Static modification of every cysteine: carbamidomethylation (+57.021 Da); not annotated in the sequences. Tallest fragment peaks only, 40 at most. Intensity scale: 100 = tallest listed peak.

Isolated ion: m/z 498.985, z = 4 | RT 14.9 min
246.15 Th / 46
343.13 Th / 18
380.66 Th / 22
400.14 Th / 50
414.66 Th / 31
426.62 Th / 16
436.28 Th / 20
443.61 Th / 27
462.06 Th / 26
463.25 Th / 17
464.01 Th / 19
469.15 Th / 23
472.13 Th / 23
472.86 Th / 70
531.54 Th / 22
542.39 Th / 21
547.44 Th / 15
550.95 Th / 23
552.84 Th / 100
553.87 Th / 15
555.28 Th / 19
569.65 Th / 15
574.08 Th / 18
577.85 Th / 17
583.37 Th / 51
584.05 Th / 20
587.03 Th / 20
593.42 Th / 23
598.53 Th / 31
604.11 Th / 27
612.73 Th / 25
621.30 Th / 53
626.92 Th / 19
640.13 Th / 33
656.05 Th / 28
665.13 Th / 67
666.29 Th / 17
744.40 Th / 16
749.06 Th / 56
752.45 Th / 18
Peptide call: RADGPPASHDGGDRSAAEAR (confidence 99%)
Modifications: none
Molecular formula: C78H125N31O31
Explained intensity: 46%
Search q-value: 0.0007
From protein: TBC1 domain family member 10B (Tbc1d10b, Q8BHL3)
Taxon: Mus musculus
Order not fixed by the main ion series: R1-D3, P6-A7, D10-G11, G12-D13, S15-E18, A19-R20
Interpreted peaks: y11++ = 552.84, b7+ or y13++ = 665.13, y15++ = 749.06, y12++ = 621.30, b4+ = 400.14, y2+ = 246.15, y12+++ = 414.66, y13+++ = 443.61, y6+ = 604.11, b11++ = 531.54, y7++ = 380.66, b8+ = 752.45, b3+ = 343.13

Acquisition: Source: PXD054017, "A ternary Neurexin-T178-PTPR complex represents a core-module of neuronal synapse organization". Species listed for the study: Mus musculus and Rattus norvegicus. The sample: material: brain membrane fraction; treatment: affinity purification with anti-RTN4R; method: Orbitrap Elite, CID top10. Protease used: trypsin. The fragment scans are low resolution (about ±0.5 m/z).